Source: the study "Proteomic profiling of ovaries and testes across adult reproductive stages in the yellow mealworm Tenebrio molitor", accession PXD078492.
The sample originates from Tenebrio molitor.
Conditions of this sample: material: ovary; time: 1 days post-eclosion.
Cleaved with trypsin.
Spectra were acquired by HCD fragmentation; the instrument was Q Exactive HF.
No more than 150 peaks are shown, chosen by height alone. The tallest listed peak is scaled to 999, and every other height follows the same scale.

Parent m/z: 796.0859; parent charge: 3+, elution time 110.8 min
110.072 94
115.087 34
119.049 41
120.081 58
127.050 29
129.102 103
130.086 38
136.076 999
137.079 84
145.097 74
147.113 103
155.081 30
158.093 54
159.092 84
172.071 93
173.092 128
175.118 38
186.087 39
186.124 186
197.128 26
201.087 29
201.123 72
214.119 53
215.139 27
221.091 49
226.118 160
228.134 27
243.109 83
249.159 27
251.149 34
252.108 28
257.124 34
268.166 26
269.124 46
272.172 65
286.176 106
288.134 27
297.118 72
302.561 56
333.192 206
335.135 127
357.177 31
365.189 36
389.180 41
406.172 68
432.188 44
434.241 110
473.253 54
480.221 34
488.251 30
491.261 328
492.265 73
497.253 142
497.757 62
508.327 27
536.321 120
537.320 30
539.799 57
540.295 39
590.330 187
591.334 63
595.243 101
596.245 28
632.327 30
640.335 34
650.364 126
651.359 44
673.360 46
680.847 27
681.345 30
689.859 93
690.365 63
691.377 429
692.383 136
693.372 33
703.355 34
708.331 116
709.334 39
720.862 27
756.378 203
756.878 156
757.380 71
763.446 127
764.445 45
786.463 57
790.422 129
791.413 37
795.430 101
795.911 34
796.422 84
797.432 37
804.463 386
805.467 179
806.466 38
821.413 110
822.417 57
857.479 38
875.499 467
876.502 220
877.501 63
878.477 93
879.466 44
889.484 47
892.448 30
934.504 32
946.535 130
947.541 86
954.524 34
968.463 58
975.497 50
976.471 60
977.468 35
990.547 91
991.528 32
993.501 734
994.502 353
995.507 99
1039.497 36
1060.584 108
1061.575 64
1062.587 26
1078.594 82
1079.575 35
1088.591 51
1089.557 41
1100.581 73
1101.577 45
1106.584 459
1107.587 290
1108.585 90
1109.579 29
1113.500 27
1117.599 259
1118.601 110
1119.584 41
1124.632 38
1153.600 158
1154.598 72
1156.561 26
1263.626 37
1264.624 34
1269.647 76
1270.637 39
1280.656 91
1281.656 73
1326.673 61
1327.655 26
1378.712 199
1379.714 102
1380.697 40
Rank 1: TAILHNIDDIYGNAALTVGTWK
Match probability: 99%
Monoisotopic mass: 2385.2329 Da
Precursor mass error: +1.3 ppm
Cleavages seen: 19 of 21
Precursor neutral mass: 2385.236 Da
What each peak is: H immonium (110.072), y1-H2O (129.102), y1-NH3 (130.086), Y immonium (136.076), Y immonium isotope (137.079), a2 (145.097), y1 (147.113), b2-H2O (155.081), internal NA-CO (158.093), W immonium (159.092), internal GN (172.071), b2 (173.092), internal NA (186.087), internal LT-H2O (197.128), internal TV (201.123), internal LT (215.139), internal YG (221.091), internal NI (228.134), internal GNA (243.109), internal LH (251.149), internal HN (252.108), internal NAA (257.124), b3-H2O (268.166), b3 (286.176), internal TW (288.134), y2 (333.192), internal YGN (335.135), internal YGNA (406.172), y3 (434.241), y4-H2O (473.253), internal HNID (480.221), b9-H2O^2 (488.251), y4 (491.261), y4 isotope (492.265), b9^2 (497.253), b9^2 isotope (497.757), a5 (508.327), b5 (536.321), b5 isotope (537.320), y5 (590.330), y5 isotope (591.334), y12-NH3^2 (632.327), b6 (650.364), y6 (691.377), y6 isotope (692.383), b13^2 (720.862), b14^2 (756.378), b14^2 isotope (756.878), b14^2 2nd isotope (757.380), b7 (763.446), b7 isotope (764.445), y7 (804.463), y7 isotope (805.467), y7 2nd isotope (806.466), y8 (875.499), y8 isotope (876.502), y8 2nd isotope (877.501), b8 (878.477), y9 (946.535), y9 isotope (947.541), b9-H2O (975.497), b9-NH3 (976.471), b9-NH3 isotope (977.468), b9 (993.501), b9 isotope (994.502), b9 2nd isotope (995.507), y10 (1060.584), a10 (1078.594), b10-NH3 (1089.557), y11-NH3 (1100.581), y11-NH3 isotope (1101.577), b10 (1106.584), b10 isotope (1107.587), b10 2nd isotope (1108.585), b10 3rd isotope (1109.579), y11 (1117.599), y11 isotope (1118.601), y12-NH3 (1263.626), y12-NH3 isotope (1264.624), b11 (1269.647), y12 (1280.656), y12 isotope (1281.656), b12 (1326.673)